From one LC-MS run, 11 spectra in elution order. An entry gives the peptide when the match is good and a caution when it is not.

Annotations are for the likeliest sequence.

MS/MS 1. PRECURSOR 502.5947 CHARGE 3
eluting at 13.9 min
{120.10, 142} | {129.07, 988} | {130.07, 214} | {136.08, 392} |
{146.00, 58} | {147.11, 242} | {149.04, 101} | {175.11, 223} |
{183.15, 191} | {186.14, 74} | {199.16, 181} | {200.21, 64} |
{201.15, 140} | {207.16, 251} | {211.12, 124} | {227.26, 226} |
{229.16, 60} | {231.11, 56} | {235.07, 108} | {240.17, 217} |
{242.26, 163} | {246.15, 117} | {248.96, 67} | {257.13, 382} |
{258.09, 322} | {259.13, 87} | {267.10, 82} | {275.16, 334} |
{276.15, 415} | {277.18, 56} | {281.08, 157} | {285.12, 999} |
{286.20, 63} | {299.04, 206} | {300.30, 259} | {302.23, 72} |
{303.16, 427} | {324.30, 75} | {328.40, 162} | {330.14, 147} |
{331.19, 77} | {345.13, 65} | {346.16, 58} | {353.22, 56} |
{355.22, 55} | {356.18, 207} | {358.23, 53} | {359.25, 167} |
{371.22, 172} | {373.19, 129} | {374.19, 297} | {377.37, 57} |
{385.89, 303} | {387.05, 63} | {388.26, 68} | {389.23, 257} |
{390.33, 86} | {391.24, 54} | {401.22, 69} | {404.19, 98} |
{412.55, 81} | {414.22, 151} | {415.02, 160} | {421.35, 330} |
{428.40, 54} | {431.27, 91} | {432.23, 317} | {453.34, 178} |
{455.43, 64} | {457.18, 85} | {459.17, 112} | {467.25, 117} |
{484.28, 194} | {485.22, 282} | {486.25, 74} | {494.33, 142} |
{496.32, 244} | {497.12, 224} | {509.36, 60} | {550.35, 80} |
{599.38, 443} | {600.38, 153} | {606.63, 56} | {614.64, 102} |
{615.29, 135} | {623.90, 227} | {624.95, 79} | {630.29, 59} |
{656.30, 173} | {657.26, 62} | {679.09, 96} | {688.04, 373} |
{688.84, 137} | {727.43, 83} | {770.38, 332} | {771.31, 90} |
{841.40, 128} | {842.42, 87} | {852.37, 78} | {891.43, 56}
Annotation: [(129.07, "y1-H2O+"), (147.11, "y1+"), (240.17, "b2-H2O+"), (276.15, "y2+"), (330.14, "y3-NH3+"), (414.22, "b3+"), (485.22, "b8++"), (623.90, "y11++"), (688.04, "y12++")]
Top candidate: EQREAELLTSAEK picked at isotope +2 (40%); else EAEERSRLWTAR picked at isotope +2 (25%)
More than one peptide fits the precursor and some of the fragments.

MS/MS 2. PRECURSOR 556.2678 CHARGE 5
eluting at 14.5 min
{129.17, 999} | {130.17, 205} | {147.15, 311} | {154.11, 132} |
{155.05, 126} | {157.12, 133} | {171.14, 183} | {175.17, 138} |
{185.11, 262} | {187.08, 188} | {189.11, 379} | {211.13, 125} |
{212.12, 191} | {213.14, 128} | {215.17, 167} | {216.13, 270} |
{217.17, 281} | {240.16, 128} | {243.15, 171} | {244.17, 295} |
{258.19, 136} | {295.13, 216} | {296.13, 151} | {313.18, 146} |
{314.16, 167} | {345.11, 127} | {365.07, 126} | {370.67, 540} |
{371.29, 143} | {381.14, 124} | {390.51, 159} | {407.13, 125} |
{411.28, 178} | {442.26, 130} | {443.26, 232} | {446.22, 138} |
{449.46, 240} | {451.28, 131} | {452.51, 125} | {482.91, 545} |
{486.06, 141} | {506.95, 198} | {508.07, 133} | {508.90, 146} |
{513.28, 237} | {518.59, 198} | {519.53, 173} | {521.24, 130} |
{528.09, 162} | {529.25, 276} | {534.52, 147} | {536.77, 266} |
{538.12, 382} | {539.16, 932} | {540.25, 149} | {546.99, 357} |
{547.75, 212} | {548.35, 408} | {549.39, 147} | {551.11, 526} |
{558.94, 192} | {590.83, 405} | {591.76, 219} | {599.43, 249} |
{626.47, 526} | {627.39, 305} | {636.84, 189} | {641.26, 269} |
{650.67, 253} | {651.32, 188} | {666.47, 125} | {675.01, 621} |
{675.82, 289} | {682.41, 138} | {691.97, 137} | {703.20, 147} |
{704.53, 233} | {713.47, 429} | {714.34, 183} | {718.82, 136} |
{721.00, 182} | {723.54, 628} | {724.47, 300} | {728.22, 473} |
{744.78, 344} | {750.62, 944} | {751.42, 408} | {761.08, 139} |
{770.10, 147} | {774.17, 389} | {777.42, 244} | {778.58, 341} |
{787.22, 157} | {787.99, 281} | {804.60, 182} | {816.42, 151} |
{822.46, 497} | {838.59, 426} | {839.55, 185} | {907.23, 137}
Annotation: [(175.17, "y1+"), (216.13, "b2+"), (295.13, "b3-H2O+"), (313.18, "b3+"), (482.91, "b9++ or y13+++"), (590.83, "y10++"), (626.47, "y11++"), (675.01, "y12++"), (723.54, "y13++"), (750.62, "y20+++"), (774.17, "y14++"), (822.46, "y22+++"), (838.59, "y15++"), (907.23, "y16++")]
Top candidate: SQPSQPSDHHETPPAAPDRNPQNIR picked at isotope +1 (90%)

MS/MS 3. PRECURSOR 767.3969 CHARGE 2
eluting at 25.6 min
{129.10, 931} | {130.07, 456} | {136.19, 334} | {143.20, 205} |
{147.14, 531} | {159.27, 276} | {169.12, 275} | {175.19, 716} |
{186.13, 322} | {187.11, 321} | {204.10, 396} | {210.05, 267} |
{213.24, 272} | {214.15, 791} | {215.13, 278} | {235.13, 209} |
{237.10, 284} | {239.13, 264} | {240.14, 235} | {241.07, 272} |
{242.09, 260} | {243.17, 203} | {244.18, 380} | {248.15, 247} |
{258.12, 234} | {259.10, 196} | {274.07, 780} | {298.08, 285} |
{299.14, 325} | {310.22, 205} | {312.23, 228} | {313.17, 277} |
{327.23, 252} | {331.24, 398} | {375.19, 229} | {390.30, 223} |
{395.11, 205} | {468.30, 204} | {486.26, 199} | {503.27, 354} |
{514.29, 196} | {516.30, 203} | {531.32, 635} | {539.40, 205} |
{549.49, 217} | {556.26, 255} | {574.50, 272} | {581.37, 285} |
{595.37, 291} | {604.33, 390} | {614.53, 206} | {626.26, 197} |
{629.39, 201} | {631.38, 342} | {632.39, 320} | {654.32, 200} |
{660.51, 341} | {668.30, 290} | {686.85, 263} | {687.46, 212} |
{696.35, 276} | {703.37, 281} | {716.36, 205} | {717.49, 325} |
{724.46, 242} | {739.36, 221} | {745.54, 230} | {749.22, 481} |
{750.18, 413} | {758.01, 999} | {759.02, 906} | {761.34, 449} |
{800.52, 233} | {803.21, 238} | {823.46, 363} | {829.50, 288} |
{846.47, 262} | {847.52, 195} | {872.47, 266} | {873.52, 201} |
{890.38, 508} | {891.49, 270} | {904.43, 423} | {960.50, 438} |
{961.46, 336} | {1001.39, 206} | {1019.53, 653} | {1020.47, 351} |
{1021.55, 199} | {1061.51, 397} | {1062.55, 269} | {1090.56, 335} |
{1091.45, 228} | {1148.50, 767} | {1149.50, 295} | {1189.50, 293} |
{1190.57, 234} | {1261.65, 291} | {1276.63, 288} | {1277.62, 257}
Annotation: [(143.20, "b2+"), (175.19, "y1+"), (186.13, "a3+"), (214.15, "b3+"), (313.17, "y2-H2O+"), (327.23, "b4+"), (331.24, "y2+"), (514.29, "y4-NH3+"), (531.32, "y4+"), (539.40, "b6-NH3+"), (556.26, "b6+"), (660.51, "y11++"), (687.46, "b7+"), (758.01, "precursor-H2O++"), (846.47, "y7+")]
Top candidate: AAAIQTMSLDAERR picked at isotope +1 (99%)

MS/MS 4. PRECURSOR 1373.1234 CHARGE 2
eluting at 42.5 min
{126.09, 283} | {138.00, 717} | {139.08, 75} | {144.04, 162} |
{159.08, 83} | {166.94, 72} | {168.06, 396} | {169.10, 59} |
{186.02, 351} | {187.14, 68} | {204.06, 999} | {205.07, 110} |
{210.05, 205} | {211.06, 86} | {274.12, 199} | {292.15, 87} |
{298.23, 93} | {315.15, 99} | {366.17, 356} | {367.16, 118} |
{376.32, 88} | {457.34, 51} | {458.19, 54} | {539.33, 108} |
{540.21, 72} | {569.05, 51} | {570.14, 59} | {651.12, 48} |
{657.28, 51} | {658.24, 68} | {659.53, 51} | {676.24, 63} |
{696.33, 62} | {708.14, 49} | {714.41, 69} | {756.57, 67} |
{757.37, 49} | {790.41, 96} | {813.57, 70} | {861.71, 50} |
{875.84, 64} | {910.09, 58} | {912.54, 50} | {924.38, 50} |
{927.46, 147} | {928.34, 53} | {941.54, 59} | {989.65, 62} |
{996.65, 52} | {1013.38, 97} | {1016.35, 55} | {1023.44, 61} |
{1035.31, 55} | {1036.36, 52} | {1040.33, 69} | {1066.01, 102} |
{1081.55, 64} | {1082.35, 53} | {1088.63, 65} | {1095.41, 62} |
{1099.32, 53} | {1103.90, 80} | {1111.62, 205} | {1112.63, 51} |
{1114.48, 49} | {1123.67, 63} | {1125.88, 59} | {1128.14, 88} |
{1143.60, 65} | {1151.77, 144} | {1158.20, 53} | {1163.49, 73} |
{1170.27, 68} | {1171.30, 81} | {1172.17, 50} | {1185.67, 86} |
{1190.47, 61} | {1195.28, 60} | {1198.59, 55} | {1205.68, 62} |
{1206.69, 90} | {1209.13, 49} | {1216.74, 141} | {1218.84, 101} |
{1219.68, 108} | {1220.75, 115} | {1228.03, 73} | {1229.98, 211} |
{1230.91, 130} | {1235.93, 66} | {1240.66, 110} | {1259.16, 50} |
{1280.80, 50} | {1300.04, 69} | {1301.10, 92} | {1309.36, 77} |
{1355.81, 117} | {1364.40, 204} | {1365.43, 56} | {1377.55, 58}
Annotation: [(298.23, "b2-NH3+"), (315.15, "b2+"), (376.32, "y3+"), (539.33, "y4+"), (676.24, "y5+"), (696.33, "b6-H2O+"), (714.41, "b6+"), (790.41, "y6+"), (927.46, "y7+"), (928.34, "y7+ isotope"), (1066.01, "y18++"), (1111.62, "y9+"), (1112.63, "y9+ isotope"), (1151.77, "y20++"), (1185.67, "b20++"), (1219.68, "b11-H2O+"), (1240.66, "y10+"), (1364.40, "precursor-H2O++")]
Top candidate: WQEGNVFSCSVMHEALHNHYTQK (99%)
Precursor error: +3.6 ppm

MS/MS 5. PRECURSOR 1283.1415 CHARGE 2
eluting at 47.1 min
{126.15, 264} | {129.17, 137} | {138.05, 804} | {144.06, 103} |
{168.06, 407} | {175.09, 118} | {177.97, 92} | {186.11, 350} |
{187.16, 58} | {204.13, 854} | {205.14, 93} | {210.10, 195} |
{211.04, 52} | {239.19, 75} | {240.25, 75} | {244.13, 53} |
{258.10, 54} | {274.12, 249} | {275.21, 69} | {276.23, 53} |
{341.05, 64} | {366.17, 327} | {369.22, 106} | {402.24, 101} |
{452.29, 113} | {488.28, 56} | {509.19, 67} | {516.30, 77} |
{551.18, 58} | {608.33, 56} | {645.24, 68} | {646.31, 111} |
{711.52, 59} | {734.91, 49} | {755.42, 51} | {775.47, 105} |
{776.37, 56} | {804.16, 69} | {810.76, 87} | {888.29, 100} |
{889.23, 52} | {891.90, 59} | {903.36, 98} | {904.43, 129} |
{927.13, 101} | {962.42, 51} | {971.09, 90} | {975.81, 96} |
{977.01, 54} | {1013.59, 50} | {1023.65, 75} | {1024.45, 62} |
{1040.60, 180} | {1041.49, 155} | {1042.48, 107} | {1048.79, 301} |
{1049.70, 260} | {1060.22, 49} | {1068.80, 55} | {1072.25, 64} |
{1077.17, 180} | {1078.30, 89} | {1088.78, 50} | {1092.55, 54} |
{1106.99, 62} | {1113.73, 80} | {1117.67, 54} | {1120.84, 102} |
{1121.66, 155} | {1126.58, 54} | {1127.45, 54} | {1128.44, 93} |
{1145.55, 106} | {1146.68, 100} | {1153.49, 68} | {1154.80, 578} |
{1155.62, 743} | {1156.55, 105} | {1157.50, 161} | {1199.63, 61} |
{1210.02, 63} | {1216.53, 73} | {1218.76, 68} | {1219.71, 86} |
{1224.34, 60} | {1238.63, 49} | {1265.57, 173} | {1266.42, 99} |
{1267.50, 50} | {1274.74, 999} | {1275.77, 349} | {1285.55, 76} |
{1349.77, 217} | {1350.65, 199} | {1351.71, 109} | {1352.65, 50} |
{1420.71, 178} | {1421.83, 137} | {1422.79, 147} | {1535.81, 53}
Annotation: [(175.09, "y1+"), (239.19, "b2-H2O+"), (240.25, "b2-NH3+"), (402.24, "y4+"), (452.29, "b4-NH3+"), (509.19, "b5-NH3+"), (608.33, "b6-NH3+"), (646.31, "y6+"), (755.42, "b7-NH3+"), (775.47, "y7+"), (776.37, "y7+ isotope"), (903.36, "y8+"), (971.09, "y17++"), (1013.59, "b9-NH3+"), (1023.65, "y9-NH3+"), (1024.45, "y9-NH3+ isotope"), (1040.60, "y9+"), (1048.79, "y19++"), (1117.67, "a10+"), (1128.44, "b10-NH3+"), (1145.55, "b10+"), (1153.49, "y10+"), (1154.80, "y21++"), (1199.63, "b11-NH3+"), (1216.53, "b11+"), (1285.55, "a12+"), (1349.77, "y12+"), (1350.65, "y12+ isotope"), (1420.71, "y13+"), (1421.83, "y13+ isotope"), (1535.81, "y14+")]
Top candidate: QKPDGVFQ(deam)EDAPVIHQEMIGGLR (85%); else Q(deam)KPDGVFQEDAPVIHQEMIGGLR (5%)
The peaks do not settle the modification site.
Precursor error: -0.3 ppm

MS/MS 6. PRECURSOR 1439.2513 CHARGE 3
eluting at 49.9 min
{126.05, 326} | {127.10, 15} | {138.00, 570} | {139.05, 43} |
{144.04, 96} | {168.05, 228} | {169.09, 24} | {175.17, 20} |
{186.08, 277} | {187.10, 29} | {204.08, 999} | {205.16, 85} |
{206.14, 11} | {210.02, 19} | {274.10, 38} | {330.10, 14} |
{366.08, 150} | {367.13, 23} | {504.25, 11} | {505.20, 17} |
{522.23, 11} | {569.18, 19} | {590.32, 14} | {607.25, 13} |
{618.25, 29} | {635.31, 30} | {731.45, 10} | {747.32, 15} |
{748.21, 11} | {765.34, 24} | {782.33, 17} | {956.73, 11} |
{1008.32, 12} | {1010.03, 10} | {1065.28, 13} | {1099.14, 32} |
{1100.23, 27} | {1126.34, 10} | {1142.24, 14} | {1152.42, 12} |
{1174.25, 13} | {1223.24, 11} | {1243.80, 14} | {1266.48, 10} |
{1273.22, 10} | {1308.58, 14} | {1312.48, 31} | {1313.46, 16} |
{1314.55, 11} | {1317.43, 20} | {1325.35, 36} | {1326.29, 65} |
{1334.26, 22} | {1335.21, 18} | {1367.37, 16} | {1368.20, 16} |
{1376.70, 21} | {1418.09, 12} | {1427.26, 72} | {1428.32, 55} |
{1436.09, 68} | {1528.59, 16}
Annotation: [(204.08, "b4++"), (618.25, "b6-NH3+"), (635.31, "b6+"), (1317.43, "y10+"), (1334.26, "y22++"), (1427.26, "b26-H2O++"), (1436.09, "b26++")]
Top candidate: GYQ(deam)GDLC(cam)SKPVC(cam)EPGC(cam)GAHGTC(cam)HEPN(deam)KC(cam)QC(cam)QEGWHGR (30%); else GYQ(deam)GDLC(cam)SKPVC(cam)EPGC(cam)GAHGTC(cam)HEPNKC(cam)QC(cam)QEGWHGR picked at isotope +1 (15%)
The 1 Da shift has two readings: isotope or deamidation.

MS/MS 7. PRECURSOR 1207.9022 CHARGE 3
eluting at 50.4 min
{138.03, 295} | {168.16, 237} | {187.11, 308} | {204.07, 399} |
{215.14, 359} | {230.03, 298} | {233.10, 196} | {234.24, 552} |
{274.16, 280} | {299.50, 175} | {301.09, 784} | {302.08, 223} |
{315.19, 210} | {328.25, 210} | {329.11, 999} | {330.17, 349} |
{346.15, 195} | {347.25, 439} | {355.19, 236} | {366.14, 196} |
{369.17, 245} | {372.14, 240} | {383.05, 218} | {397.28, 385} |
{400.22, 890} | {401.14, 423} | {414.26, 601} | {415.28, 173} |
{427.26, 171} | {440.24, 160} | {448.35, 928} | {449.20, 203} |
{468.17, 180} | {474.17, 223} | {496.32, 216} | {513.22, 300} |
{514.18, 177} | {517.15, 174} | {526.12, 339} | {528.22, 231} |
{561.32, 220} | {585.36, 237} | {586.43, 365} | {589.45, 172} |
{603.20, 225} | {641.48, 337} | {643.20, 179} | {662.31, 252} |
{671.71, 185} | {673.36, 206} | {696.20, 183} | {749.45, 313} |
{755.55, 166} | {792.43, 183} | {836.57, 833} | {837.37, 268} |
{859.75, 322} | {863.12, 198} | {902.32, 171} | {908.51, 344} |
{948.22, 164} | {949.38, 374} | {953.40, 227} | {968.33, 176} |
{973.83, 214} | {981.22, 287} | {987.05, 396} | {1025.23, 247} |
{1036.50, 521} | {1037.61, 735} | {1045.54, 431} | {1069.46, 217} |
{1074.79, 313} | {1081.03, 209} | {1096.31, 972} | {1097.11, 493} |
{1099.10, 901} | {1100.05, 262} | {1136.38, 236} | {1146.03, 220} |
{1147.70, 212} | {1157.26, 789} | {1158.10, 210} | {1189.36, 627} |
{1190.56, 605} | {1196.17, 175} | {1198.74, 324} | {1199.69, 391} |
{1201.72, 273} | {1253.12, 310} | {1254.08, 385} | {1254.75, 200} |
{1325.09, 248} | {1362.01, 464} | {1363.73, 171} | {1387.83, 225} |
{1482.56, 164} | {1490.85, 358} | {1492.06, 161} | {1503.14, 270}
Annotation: [(187.11, "a2+"), (215.14, "b2+"), (234.24, "y2+"), (301.09, "a3+"), (329.11, "b3+"), (347.25, "y3+"), (400.22, "b4+"), (448.35, "y4+"), (449.20, "y4+ isotope"), (496.32, "b5-NH3+"), (513.22, "b5+"), (561.32, "y5+"), (641.48, "b6+"), (662.31, "y6+"), (749.45, "y7+"), (836.57, "y8+"), (859.75, "y16++"), (949.38, "y9+"), (987.05, "b19-H2O++"), (1036.50, "y10+"), (1074.79, "y30+++"), (1136.38, "y32+++"), (1146.03, "y21++"), (1189.36, "y22++"), (1199.69, "y11+"), (1201.72, "precursor-H2O+++"), (1254.08, "y23++"), (1362.01, "y25++"), (1387.83, "y13+"), (1490.85, "y28++")]
Top candidate: VDNALQSGNSQESVTEQ(deam)DSKDSTYSLSSTLTLSK picked at isotope +1 (75%); else VDNALQSGNSQ(deam)ESVTEQ(deam)DSKDSTYSLSSTLTLSK (10%)

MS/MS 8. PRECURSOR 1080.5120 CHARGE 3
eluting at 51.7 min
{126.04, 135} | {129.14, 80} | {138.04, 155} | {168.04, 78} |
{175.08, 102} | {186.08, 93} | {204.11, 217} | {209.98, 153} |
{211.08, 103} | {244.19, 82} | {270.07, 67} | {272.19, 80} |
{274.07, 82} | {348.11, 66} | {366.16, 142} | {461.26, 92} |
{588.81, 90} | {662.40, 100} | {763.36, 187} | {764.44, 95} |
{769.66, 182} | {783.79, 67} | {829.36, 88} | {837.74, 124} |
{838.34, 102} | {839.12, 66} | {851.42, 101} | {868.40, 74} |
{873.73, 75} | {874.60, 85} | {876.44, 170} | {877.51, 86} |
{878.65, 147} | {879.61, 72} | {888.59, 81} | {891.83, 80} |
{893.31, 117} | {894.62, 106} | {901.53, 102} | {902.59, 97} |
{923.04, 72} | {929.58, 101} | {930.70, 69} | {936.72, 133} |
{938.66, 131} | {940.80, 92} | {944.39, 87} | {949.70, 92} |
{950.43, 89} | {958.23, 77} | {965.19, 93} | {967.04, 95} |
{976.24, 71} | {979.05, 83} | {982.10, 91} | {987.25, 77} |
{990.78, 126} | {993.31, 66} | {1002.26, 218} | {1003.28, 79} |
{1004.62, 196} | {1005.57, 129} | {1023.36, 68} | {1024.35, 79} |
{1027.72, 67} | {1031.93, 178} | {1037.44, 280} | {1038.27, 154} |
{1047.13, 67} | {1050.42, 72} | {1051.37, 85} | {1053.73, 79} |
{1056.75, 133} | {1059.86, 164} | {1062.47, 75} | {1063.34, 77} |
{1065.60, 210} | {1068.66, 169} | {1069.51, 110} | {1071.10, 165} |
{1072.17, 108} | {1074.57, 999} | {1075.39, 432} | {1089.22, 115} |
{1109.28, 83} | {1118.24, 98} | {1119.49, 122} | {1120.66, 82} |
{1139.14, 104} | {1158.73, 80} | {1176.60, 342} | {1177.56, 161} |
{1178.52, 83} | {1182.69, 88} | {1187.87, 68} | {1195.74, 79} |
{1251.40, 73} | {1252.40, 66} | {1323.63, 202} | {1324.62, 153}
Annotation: no assignments
Top candidate: unassigned

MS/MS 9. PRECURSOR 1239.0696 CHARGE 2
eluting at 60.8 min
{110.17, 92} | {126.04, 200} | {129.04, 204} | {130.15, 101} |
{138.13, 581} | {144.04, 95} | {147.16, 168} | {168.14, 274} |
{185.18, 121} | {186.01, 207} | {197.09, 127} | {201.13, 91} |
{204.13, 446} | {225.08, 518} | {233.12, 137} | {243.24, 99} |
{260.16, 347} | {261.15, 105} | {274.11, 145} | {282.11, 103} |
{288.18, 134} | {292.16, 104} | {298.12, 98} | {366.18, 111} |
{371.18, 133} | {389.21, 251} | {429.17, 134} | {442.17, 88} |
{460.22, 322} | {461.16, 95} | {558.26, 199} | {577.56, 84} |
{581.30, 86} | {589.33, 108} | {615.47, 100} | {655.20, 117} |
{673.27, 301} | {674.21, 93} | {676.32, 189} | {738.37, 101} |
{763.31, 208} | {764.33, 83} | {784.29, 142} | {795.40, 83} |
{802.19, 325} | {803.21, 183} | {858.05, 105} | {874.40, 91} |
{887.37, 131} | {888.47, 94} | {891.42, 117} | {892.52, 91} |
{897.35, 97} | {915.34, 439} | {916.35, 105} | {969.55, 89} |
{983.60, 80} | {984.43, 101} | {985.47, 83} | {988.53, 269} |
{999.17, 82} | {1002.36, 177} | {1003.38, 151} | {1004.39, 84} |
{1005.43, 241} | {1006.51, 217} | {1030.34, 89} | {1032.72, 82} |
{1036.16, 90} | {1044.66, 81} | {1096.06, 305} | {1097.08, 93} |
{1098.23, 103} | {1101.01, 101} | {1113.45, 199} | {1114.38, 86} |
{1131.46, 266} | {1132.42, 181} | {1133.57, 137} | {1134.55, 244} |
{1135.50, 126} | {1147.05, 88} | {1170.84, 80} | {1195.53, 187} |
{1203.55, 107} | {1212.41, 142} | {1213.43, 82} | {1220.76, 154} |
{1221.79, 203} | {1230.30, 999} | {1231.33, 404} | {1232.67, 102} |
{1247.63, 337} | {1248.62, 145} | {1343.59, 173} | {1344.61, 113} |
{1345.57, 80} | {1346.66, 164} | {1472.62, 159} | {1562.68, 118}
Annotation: [(129.04, "y1-H2O+"), (147.16, "y1+"), (197.09, "a2+"), (225.08, "b2+"), (260.16, "y2+"), (282.11, "b3+"), (371.18, "y3-H2O+"), (389.21, "y3+"), (429.17, "b4+"), (460.22, "y4+"), (461.16, "y4+ isotope"), (558.26, "b5+"), (589.33, "y5+"), (655.20, "b6-H2O+"), (673.27, "b6+"), (674.21, "b6+ isotope"), (676.32, "y6+"), (738.37, "y13++"), (763.31, "y7+"), (764.33, "y7+ isotope"), (784.29, "b7-H2O+"), (802.19, "b7+"), (803.21, "b7+ isotope"), (874.40, "y8-NH3+"), (887.37, "a8+"), (891.42, "y8+"), (897.35, "b8-H2O+"), (915.34, "b8+"), (916.35, "b8+ isotope"), (984.43, "b9-H2O+"), (1002.36, "b9+"), (1005.43, "y9+"), (1113.45, "b10-H2O+"), (1114.38, "b10-H2O+ isotope"), (1131.46, "b10+"), (1132.42, "b10+ isotope"), (1134.55, "y10+"), (1135.50, "y10+ isotope"), (1212.41, "b11-H2O+"), (1213.43, "b11-H2O+ isotope"), (1230.30, "precursor-H2O++"), (1247.63, "y11+"), (1248.62, "y11+ isotope"), (1343.59, "b12+"), (1344.61, "b12+ isotope"), (1346.66, "y12+"), (1472.62, "b13+"), (1562.68, "y14+")]
Top candidate: HSGFEDELSEVLENQSSQ(deam)AELK (98%)
Precursor error: +0.2 ppm

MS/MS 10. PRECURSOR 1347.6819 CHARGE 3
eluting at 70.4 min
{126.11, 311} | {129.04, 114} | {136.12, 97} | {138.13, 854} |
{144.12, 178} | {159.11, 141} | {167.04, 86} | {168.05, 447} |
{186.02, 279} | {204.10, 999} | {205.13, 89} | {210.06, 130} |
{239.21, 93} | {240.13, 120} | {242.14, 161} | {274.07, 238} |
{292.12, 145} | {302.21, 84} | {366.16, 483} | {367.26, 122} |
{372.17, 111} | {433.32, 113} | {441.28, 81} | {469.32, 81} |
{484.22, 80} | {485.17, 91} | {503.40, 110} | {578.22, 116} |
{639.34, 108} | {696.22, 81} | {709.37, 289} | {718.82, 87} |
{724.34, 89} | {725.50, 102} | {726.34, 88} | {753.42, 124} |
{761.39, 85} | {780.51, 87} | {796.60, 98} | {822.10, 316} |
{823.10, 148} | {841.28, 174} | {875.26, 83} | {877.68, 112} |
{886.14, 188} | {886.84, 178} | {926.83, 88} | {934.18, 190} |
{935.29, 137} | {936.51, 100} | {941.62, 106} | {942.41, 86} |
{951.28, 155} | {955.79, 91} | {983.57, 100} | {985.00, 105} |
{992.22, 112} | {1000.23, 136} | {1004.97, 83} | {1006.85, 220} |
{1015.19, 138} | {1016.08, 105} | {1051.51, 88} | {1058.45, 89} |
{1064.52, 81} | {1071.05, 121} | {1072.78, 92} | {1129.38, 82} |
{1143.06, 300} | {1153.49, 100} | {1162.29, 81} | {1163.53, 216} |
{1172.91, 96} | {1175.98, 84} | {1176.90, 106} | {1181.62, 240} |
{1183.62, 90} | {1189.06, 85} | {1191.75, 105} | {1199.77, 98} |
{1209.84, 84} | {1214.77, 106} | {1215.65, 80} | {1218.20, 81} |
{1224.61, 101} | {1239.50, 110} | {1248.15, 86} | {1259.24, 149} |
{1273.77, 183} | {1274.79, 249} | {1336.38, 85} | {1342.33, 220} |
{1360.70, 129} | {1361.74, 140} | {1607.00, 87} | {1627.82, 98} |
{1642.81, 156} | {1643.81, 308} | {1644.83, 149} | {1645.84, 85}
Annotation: [(136.12, "immonium Y"), (159.11, "immonium W"), (372.17, "b4-H2O+"), (433.32, "y4+"), (485.17, "b5-H2O+"), (503.40, "b5+"), (709.37, "y6+"), (753.42, "b7+"), (822.10, "y15++ or y7+"), (886.14, "y16++"), (1006.85, "y18++"), (1015.19, "b17++"), (1199.77, "b20++"), (1248.15, "b21++"), (1273.77, "y11+"), (1360.70, "y12+"), (1642.81, "y15+")]
Top candidate: SSQSLLHSNGYNYLDWYLQKPGQSPQLLIYLGSNR picked at isotope +1 (45%); else SSQSLLHSNGYNYLDWYLQKPGQ(deam)SPQLLIYLGSNR (15%); else SSQSLLHSNGYNYLDWYLQ(deam)KPGQSPQLLIYLGSNR (15%); else SSQSLLHSN(deam)GYNYLDWYLQKPGQSPQLLIYLGSNR (5%)

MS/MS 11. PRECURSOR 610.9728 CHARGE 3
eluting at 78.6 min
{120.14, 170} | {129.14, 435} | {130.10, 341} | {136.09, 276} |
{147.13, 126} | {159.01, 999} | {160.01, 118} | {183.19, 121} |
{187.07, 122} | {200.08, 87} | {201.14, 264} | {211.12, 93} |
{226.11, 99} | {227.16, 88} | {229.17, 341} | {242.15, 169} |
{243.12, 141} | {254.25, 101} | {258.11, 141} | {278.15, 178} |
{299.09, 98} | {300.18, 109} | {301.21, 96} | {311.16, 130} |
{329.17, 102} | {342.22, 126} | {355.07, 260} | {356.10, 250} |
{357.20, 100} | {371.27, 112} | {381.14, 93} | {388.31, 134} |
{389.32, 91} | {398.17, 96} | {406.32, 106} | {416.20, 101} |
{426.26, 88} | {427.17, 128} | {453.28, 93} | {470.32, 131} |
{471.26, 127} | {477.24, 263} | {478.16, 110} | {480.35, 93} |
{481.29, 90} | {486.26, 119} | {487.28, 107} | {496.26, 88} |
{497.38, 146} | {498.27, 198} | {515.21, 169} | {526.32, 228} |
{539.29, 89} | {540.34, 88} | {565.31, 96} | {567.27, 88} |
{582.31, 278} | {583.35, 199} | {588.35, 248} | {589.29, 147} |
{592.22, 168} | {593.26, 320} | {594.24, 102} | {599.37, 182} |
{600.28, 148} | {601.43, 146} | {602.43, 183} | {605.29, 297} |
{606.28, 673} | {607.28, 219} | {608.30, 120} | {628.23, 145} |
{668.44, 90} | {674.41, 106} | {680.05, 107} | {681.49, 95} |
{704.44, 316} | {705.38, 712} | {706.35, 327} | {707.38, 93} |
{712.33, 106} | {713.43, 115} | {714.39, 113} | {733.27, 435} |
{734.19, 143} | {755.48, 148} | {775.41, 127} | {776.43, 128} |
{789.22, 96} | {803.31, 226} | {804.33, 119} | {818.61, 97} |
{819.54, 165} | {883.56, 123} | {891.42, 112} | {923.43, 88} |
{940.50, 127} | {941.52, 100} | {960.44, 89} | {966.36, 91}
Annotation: [(129.14, "y1-H2O+"), (147.13, "y1+"), (159.01, "immonium W"), (201.14, "a2+"), (211.12, "b2-H2O+"), (229.17, "b2+"), (278.15, "y2+"), (342.22, "b3+"), (406.32, "y3+"), (453.28, "b4-NH3+"), (470.32, "b4+"), (477.24, "y4+"), (478.16, "y4+ isotope"), (582.31, "b5-NH3+"), (599.37, "b5+"), (606.28, "y5+"), (607.28, "y5+ isotope"), (681.49, "y11++"), (704.44, "b12-H2O++"), (705.38, "y6+"), (706.35, "y6+ isotope"), (712.33, "b6+"), (713.43, "b12++"), (891.42, "y7+"), (940.50, "b8+")]
Top candidate: LDLQEINNWVQ(deam)AQMK (90%)
Precursor error: -0.9 ppm

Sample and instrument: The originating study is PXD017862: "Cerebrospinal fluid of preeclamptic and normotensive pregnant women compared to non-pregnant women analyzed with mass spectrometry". The sample was prepared from Homo sapiens. The study asks whether pregnancy-related proteins in cerebrospinal fluid are associated with preeclampsia. CSF collected at spinal anesthesia from preeclamptic women, normotensive pregnant women and non-pregnant women was compared by label-free proteomics. The sample: material: cerebrospinal fluid. The proteins were cleaved with trypsin. Note that the data were acquired on Orbitrap Fusion Lumos with HCD fragmentation. Fragments were measured at unit resolution, so match them within 0.5 m/z.